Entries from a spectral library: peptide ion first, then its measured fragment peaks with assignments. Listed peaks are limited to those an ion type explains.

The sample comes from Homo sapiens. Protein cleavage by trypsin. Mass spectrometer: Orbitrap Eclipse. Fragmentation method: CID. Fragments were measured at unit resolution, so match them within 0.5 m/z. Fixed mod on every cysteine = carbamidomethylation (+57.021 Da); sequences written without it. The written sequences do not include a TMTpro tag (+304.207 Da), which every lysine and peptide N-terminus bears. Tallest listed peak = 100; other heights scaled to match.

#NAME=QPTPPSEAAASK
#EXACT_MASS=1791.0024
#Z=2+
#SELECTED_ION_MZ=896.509
405.31;9 <a1>
433.31;61 <b1>
451.35;7 <y1>
538.38;13 <y2>
581.41;17 <y9 2+>
603.39;5 <a3>
609.39;12 <y3>
631.38;42 <b3>
632.40;9 <b3 M+1>
680.48;16 <y4>
751.48;14 <y5>
967.53;6 <y7>
1023.70;5 <b7-H2O>
1041.52;7 <b7>
1064.60;6 <y8>
1161.66;91 <y9>
1162.65;19 <y9 M+1>
1183.57;9 <b9>
1254.61;10 <b10>
1341.72;15 <b11>
1359.77;100 <y11>
1360.76;26 <y11 M+1>
Certainty: 99%

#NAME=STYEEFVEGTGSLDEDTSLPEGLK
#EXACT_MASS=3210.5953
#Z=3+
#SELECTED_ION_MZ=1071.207
424.32;5 <y5 2+>
451.33;8 <y1>
621.44;6 <y3>
785.37;2 <b4>
787.37;2 <b12-H2O 2+>
847.50;100 <y5>
848.51;32 <y5 M+1>
914.44;5 <b5>
960.61;9 <y6>
961.71;6 <y6 M+1>
966.00;2 <b15-H2O 2+>
1023.57;3 <b16-H2O 2+>
1047.61;4 <y7>
1048.67;2 <y7 M+1>
1083.20;17 <b17 2+>
1117.70;10 <b18-H2O 2+>
1126.62;2 <b18 2+>
1160.54;18 <b7>
1161.57;8 <b7 M+1>
1174.21;41 <b19-H2O 2+>
1183.23;6 <b19 2+>
1263.70;2 <y9>
1289.63;13 <b8>
1290.61;8 <b8 M+1>
1346.58;2 <b9>
1381.43;9 <b23 2+>
1447.68;9 <b10>
1448.68;6 <b10 M+1>
1507.76;2 <y11>
1704.80;4 <b13>
1705.78;3 <b13 M+1>
Certainty: 99%